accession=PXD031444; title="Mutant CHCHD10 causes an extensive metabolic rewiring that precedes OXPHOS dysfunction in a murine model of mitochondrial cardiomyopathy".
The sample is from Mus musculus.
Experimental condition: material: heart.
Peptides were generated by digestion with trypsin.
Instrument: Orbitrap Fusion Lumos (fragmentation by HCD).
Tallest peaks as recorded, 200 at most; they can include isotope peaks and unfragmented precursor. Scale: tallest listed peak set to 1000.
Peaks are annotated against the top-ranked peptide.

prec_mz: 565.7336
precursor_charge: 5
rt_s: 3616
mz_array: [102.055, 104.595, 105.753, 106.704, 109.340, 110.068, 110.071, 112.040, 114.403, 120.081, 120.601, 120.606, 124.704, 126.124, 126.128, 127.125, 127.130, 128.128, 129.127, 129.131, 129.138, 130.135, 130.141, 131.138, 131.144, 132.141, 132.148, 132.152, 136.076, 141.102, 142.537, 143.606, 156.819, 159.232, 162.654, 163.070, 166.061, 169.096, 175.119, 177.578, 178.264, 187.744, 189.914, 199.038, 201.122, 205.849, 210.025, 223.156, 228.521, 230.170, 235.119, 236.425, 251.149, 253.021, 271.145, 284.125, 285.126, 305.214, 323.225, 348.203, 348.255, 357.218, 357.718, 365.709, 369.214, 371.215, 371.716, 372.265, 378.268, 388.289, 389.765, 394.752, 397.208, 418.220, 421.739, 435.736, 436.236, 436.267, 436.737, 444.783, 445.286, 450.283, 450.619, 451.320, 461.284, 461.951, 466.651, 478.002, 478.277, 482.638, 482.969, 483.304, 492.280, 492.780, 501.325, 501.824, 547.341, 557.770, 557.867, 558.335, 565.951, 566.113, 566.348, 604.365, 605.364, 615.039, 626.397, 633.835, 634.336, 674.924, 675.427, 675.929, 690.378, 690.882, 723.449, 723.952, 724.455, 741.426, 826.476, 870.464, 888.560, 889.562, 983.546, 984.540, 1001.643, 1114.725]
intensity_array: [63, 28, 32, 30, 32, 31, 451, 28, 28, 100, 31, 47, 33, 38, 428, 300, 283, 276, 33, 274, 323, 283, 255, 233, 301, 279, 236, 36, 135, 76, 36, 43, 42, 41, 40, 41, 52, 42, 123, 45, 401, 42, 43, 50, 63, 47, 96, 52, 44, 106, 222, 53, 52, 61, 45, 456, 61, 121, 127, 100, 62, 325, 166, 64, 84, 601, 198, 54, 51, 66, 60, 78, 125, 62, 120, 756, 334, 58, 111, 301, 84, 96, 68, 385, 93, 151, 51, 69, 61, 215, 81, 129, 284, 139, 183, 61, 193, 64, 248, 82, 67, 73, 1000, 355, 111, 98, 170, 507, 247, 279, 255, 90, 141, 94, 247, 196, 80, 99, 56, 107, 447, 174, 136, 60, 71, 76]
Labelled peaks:
y(1) +R: 175.119
y(5): 888.560
y(5) 2+: 444.783
y(6) +I: 1001.643
y(6) 2+: 501.325
y(7) +L: 1114.725
y(7) 2+: 557.867
y(8) 2+ +H: 626.397
y(9) 2+ +P: 674.924
y(9) 3+: 450.283
y(10) 2+ +P: 723.449
y(10) 3+: 482.638
b(2) +[TMTpro]-LE: 547.341
b(3) +G: 604.365
b(4) +H: 741.426
b(4) 2+: 371.215
b(5) +E: 870.464
b(5) 2+: 435.736
b(6) +L: 983.546
b(6) 2+: 492.280
b(9) 2+ +PAD: 633.835
b(10) 2+ +L: 690.378
y(5)-NH3 2+: 436.267
PA-CO internal: 141.102
PA internal: 169.096
HL-CO internal: 223.156
PH internal: 235.119
HL internal: 251.149
PAD internal: 284.125
PHL internal: 348.203
LPAD internal: 397.208
PHLI internal: 461.284
Imm-E: 102.055
Imm-H: 110.071
tag ion: 305.214
tag reporter: 126.124
tag reporter: 126.128
tag reporter: 127.125
tag reporter: 127.130
tag reporter: 128.128
tag reporter: 129.127
tag reporter: 129.131
tag reporter: 129.138
tag reporter: 130.135
tag reporter: 130.141
tag reporter: 131.138
tag reporter: 131.144
tag reporter: 132.141
tag reporter: 132.148
tag reporter: 132.152
PAD internal M+1: 285.126
b(4) 2+ M+1: 371.716
b(5) 2+ M+1: 436.236
b(5) 2+ M+2: 436.737
y(5) 2+ M+1: 445.286
y(9) 3+ M+1: 450.619
y(10) 3+ M+1: 482.969
y(10) 3+ M+2: 483.304
b(6) 2+ M+1: 492.780
y(6) 2+ M+1: 501.824
b(3) M+1: 605.364
b(9) 2+ M+1: 634.336
y(9) 2+ M+1: 675.427
y(9) 2+ M+2: 675.929
b(10) 2+ M+1: 690.882
y(10) 2+ M+1: 723.952
y(10) 2+ M+2: 724.455
y(5) M+1: 889.562
Rank 1: [TMTpro]-LEGHELPADLPPHLIPPSK[TMTpro]R - 99%
Chemical formula: C117[13C]14H212N30[15N]4O34 | Theoretical neutral mass: 2823.6256 Da | Precursor mass error: +2.1 ppm | Matched intensity: 71% | Backbone bonds with an ion: 13 of 19 | Precursor neutral mass: 2823.632 Da | Residues the ladder does not order: L1-E2, P7-D9, P16-K19